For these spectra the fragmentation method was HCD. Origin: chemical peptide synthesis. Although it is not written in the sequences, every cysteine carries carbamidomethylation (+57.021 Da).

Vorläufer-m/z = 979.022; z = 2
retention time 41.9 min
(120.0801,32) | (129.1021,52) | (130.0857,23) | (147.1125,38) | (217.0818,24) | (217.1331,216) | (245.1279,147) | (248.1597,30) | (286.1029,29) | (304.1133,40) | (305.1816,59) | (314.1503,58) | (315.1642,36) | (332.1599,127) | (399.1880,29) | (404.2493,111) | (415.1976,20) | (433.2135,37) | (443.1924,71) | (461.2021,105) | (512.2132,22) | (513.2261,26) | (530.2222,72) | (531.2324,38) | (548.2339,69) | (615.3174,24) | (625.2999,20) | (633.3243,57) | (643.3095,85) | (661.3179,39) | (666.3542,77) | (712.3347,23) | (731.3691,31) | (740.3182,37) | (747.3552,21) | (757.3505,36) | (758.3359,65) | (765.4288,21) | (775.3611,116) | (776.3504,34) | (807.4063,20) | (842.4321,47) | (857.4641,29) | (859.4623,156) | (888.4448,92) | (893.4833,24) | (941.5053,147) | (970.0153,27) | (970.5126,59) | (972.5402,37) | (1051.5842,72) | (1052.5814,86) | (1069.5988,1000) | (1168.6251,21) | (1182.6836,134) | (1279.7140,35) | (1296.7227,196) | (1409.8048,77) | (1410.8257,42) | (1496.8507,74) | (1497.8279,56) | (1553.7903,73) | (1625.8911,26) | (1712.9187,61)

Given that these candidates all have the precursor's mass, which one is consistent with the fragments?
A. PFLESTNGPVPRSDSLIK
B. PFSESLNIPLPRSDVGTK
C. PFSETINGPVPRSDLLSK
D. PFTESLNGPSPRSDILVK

Answer: B (PFSESLNIPLPRSDVGTK).

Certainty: 99%
Annotation:
ion	m/z
Imm-F	120.08
y1-H2O	129.10
y1-NH3	130.09
y1	147.11
internal SE	217.08
a2	217.13
b2	245.13
y2	248.16
internal SES-H2O	286.10
internal SES	304.11
y3	305.18
b3-H2O	314.15
internal SLN	315.16
b3	332.16
y4	404.25
b4-H2O	443.19
b4	461.20
b5-H2O	530.22
b5	548.23
a6	633.32
b6-H2O	643.31
b6	661.32
internal PLPRSD	666.35
b7-H2O	757.35
b7-NH3	758.34
b7	775.36
y8-NH3	842.43
y8	859.46
b8	888.44
precursor-H2O++	970.02
precursor-NH3++	970.51
y9	972.54
y10-H2O	1051.58
y10-NH3	1052.58
y10	1069.60
y11	1182.68
y12	1296.72
y13	1409.80
y14	1496.85
b14	1553.79
y15	1625.89
y16	1712.92